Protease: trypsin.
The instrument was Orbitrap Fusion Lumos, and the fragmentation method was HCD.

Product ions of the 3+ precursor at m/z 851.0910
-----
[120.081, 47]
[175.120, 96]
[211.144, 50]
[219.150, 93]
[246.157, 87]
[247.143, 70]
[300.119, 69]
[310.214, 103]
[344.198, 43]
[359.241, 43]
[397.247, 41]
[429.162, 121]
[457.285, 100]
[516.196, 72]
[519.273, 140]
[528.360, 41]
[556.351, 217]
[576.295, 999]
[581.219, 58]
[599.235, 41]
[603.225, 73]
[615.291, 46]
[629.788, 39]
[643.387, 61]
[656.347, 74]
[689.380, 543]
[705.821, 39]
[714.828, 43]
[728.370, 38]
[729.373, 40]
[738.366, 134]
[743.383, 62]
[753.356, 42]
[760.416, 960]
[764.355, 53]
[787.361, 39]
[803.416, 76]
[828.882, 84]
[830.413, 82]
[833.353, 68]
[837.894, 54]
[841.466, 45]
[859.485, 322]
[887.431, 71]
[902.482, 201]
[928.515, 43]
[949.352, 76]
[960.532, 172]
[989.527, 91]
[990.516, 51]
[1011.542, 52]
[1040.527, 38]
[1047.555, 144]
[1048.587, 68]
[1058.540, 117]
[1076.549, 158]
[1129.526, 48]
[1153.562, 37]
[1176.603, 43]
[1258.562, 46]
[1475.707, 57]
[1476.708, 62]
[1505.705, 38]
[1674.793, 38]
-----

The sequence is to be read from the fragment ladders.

Neutral precursor mass: 2550.251 Da, from m/z 851.0910 at charge 3+.

Stepping through the y ions from the C-terminus, beginning from water plus a proton (19.018):
y1 175.120: +156.102 = R
y2 246.157: +71.037 = A
y3 359.241: +113.084 = L/I
y4 519.273: +160.032 = C(+57.02)
y5 576.295: +57.022 = G
y6 689.380: +113.085 = L/I
y7 760.416: +71.036 = A
y8 859.485: +99.069 = V
y9 960.532: +101.047 = T
y11 1176.603: +216.071 = possibly D + T, or E + S
Mass difference, last y ion to MH+: 1374.66 = residues not identified by this step

b-ion ladder, read starting at the N-terminus, from a single proton (1.007):
b2 247.143: +246.136 = possibly F + V
b3 344.198: +97.055 = P
b4 457.285: +113.087 = L/I
b5 556.351: +99.066 = V
b6 643.387: +87.036 = S
b7 803.416: +160.029 = C(+57.02)
b8 902.482: +99.066 = V
b10 1076.549: +174.067 = a gap consistent with S + S

The complement of y 1176.603 lies 299.11 from b 1076.549: residues not identified by this step

Result: {246.136}PLVSC[+57.0215]V{174.067}{299.11}{216.071}TVALGC[+57.0215]LAR, incomplete where a mass is shown. I and L are not distinguished.

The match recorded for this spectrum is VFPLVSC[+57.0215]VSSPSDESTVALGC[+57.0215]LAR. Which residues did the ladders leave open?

VF accounts for the 246.136 gap (calc. 246.137).
SS accounts for the 174.067 gap (calc. 174.064).
PSD accounts for the 299.11 gap (calc. 299.112).
ES accounts for the 216.071 gap (calc. 216.075).
Whole peptide: calculated 2550.246 Da, measured 2550.251.

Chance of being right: 0.99
Matched peaks: {"120.08": "imm F", "175.12": "y1", "211.14": "int. PL", "219.15": "a2", "246.16": "y2", "247.14": "b2", "300.12": "int. PSD", "310.21": "int. PLV", "344.20": "b3", "359.24": "y3", "397.25": "int. PLVS", "429.16": "int. PSDE", "457.29": "b4", "516.20": "int. PSDES", "519.27": "y4", "528.36": "a5", "556.35": "b5", "576.30": "y5", "643.39": "b6", "656.35": "int. PLVSC[+57.0215]V", "689.38": "y6", "738.37": "y14++", "743.38": "y7-NH3", "760.42": "y7", "803.42": "b7", "859.49": "y8", "902.48": "b8", "960.53": "y9", "1058.54": "b10-H2O", "1076.55": "b10", "1176.60": "y11"}